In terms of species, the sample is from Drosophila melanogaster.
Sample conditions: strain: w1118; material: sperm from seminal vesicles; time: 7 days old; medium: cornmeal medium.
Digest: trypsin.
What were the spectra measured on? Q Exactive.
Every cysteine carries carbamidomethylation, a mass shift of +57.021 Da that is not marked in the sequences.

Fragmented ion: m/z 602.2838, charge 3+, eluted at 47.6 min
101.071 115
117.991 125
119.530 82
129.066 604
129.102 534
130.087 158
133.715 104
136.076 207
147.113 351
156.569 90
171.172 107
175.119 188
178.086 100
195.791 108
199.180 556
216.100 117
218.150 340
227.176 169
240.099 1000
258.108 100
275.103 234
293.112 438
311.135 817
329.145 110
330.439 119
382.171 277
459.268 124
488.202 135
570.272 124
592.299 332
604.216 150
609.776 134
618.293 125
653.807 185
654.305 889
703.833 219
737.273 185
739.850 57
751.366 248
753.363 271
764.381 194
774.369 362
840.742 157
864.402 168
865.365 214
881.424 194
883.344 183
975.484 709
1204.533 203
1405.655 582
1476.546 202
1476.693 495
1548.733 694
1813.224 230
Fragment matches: imm(Q) = 101.071, y1-H2O = 129.102, y1-NH3 = 130.087, y1 = 147.113, y2 = 218.150, b2-H2O = 240.099, b2 = 258.108, b3-H2O = 311.135, b3 = 329.145, b4-H2O = 382.171, b11^2 = 592.299, y11^2 = 653.807, y6 = 737.273, y14^2 = 774.369, y7 = 865.365, y12 = 1405.655, y13 = 1476.693
Best candidate: EQAAVAQEIKDECDAK
ID confidence: 99%
Calculated monoisotopic mass: 1803.8309 Da | Precursor mass error: -0.7 ppm | Matched intensity: 41% | Source protein: Dynein axonemal heavy chain 7 (Dhc36C, A0A6H2EJG3) | Organism: Drosophila melanogaster | Precursor neutral mass: 1803.830 Da